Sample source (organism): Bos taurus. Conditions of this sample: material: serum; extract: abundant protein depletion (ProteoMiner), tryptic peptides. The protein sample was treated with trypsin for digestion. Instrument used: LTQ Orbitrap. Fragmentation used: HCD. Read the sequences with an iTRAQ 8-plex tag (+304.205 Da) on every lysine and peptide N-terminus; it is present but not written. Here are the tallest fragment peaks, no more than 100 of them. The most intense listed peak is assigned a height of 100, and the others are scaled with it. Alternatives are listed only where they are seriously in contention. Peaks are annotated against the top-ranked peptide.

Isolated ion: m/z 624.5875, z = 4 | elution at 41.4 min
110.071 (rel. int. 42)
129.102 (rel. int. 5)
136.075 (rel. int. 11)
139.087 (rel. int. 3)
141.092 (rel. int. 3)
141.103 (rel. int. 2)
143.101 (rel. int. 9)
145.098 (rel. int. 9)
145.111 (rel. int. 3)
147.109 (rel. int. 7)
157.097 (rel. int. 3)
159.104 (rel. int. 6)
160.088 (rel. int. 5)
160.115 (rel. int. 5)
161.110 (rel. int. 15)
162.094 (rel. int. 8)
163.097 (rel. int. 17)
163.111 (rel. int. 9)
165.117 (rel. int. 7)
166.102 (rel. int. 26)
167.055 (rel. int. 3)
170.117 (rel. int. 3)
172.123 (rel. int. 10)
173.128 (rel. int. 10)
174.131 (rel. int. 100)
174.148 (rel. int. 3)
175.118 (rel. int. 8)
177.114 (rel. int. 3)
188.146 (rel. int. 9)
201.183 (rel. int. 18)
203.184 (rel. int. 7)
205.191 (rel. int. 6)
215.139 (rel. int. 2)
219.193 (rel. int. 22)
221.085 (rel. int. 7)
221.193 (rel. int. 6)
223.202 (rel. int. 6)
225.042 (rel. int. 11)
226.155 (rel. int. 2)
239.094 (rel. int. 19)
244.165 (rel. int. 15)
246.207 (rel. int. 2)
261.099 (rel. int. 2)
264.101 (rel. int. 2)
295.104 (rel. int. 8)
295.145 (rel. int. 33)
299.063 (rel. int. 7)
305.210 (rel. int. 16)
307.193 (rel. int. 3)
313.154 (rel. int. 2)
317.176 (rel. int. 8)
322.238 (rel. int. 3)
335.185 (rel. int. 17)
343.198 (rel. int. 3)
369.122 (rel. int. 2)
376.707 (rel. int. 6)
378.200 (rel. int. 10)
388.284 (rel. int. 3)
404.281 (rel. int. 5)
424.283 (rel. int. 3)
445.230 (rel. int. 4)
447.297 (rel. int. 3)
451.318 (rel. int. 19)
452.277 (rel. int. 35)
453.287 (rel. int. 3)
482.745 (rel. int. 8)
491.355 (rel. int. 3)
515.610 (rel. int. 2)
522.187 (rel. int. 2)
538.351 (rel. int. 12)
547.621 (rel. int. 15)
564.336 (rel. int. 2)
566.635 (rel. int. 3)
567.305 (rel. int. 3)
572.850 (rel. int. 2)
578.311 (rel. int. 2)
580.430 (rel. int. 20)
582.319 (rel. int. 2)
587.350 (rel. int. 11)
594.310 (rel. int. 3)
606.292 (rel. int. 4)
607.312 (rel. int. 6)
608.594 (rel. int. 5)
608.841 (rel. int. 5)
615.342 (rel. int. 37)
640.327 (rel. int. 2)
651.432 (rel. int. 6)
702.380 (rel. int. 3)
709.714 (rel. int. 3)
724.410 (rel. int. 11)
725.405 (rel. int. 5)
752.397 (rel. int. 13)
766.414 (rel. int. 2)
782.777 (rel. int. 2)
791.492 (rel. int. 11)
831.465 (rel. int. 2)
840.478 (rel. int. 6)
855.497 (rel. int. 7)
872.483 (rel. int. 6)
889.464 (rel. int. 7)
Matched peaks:
y1 451.32
y2 538.35
y3 651.43
y5 855.50
y10^2 872.48
b1 452.28
b2 615.34
b3 752.40
b3^2 376.71
b5^2 482.75
b8^3 547.62
b9^3 566.64
y5-CH4SO 791.49
y10-CH4SO^2 840.48
a1 424.28
a2 587.35
a3 724.41
prec-CH4SO^4 608.59
immonium H 110.07
immonium Y 136.08
whole tag 305.21
prec-CH4SO^4 13C 608.84
Proposed peptide: FYHPDKEDGM(+15.99)LSK
Estimated confidence: 0.99
PTMs: oxidation on M10
Mass error: -3.4 ppm
Matched intensity: 32%
Backbone bonds with an ion: 9 of 12
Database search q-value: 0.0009
From protein: Complement C3 (C3, Q2UVX4)
Taxon: Bos taurus
Precursor neutral mass: 2494.321 Da